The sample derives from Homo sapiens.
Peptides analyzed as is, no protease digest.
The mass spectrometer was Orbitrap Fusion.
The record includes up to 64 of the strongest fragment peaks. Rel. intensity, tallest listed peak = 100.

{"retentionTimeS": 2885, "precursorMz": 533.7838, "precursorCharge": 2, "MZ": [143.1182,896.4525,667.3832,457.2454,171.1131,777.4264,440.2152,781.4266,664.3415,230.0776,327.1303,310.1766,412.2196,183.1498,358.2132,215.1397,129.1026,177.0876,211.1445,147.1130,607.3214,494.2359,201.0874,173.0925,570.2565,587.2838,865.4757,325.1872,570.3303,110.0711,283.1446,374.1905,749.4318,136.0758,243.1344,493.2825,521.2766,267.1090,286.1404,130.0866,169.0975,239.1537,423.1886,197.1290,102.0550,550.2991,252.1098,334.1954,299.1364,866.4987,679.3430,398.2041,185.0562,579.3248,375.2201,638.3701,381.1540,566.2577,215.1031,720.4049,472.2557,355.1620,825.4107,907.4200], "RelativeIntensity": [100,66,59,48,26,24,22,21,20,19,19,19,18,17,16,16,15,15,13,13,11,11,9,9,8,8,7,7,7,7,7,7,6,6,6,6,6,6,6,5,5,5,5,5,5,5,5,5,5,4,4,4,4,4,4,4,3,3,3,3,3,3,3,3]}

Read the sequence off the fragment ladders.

With a charge of 2+, the precursor at m/z 533.7838 amounts to 1065.553 Da as a neutral molecule.

With water plus a proton (19.018) as the starting point, the y ladder from the C-terminus reads:
y1 147.1130: +128.0952 = K
y2 310.1766: +163.0636 = Y
y3 457.2454: +147.0688 = F
y4 570.3303: +113.0849 = L/I
y5 667.3832: +97.0529 = P
y6 781.4266: +114.0434 = N
y7 896.4525: +115.0259 = D
Final y -> MH+: 170.11 = a gap that could be A + V, or G + L/I

In the b series, reading runs from the N-terminus and begins at a proton (1.007):
b2 171.1131: +170.1058 = a gap that could be A + V, or G + L/I
b3 286.1404: +115.0273 = D

From these steps alone: (170.1058 Da)DNPLFYK. Mass does not tell L from I, so L stands for either.

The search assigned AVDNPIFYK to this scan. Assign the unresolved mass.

Gap 170.1058 -> AV (170.106)
Its calculated mass is 1065.549 Da, and the precursor gives 1065.553.

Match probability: 99%
Marked peaks: a2 143.1182; y7 896.4525; y5 667.3832; y3 457.2454; b2 171.1131; y3-17 440.2152; y6 781.4266; DN internal 230.0776; DNP internal 327.1303; y2 310.1766; PI-28 internal 183.1498; PIF internal 358.2132; y1-18 129.1026; PI internal 211.1445; y1 147.1130; NPI internal 325.1872; y4 570.3303; immonium Y 136.0758; PIFY internal 521.2766; b3 286.1404; y1-17 130.0866; y5^2+ 334.1954; VD internal 215.1031; NPIF internal 472.2557